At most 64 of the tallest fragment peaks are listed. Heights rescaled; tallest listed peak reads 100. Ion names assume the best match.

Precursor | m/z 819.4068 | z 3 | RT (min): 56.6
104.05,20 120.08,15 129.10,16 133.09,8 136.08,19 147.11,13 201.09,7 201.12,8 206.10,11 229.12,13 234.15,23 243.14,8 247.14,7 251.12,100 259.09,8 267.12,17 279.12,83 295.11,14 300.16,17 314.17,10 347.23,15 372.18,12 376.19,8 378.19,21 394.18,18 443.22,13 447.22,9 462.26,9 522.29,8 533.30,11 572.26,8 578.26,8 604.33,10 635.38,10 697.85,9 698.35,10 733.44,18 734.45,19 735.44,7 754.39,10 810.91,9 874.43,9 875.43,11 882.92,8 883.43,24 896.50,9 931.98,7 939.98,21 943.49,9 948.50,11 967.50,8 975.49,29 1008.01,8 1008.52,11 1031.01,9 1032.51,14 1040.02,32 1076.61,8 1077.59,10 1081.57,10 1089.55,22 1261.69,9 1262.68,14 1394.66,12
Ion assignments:
m/z 104.05: immonium M
m/z 120.08: immonium F
m/z 129.10: y1-H2O
m/z 147.11: y1
m/z 234.15: y2
m/z 267.12: a2
m/z 295.11: b2
m/z 300.16: internal VEA
m/z 314.17: internal EAL
m/z 347.23: y3
m/z 372.18: internal LEE
m/z 376.19: internal FVE
m/z 394.18: b3
m/z 443.22: internal EALE
m/z 462.26: y4
m/z 533.30: y5
m/z 604.33: y6
m/z 810.91: y15 2+
m/z 875.43: y16 2+
m/z 931.98: y17 2+
m/z 967.50: y18 2+
Top hit: M(ox)FVEALEEIAM(ox)DIAKEAADLSK, probability 0.99
PTMs: oxidation on M1 and oxidation on M11
Calculated mass: 2455.1862 Da
Precursor error: +5.0 ppm
Matched intensity: 29%
Bond coverage: 12 of 21
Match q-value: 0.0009
From protein: Archaeal histone A (HMmA, Q6M085)
Protein positions: 28-49
Taxon: Methanococcus maripaludis
Neutral mass: 2455.199 Da
Looks chimeric with: QHLLGLAYQGLNADNLVIDFIK (3+), giving y4 522.29, y5 635.38, b7 733.44, y6 734.45, b8 896.50, y9 1076.61

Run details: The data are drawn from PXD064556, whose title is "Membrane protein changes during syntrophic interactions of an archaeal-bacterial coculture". Species in the dataset: Nitratidesulfovibrio vulgaris str. Hildenborough and Methanococcus maripaludis S2. Recorded for this sample: treatment: monoculture; material: whole cells; medium: CCMA medium, anaerobic, 37 °C; time: stationary phase. The protease used was trypsin. MS2 spectra: HCD, acquired on Orbitrap Exploris 480.